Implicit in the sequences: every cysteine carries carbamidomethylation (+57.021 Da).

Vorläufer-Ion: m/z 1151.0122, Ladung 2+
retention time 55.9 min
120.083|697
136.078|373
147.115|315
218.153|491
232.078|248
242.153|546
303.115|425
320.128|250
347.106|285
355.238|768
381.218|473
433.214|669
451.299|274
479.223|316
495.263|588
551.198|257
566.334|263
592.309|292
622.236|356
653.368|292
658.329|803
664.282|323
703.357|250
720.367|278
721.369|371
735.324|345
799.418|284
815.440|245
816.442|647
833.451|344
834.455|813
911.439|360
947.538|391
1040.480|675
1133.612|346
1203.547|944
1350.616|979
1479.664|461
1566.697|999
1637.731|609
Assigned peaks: -
ID: none found
Precursor neutral mass: 2300.010 Da

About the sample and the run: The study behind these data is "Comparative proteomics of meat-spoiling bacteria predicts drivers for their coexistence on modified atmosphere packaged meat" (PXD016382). Recorded for this sample: material: bacterial cells; medium: meat simulation medium; time: exponential growth phase. The digestion used trypsin. Peptides were fragmented with HCD and the spectra were recorded on Q Exactive HF-X.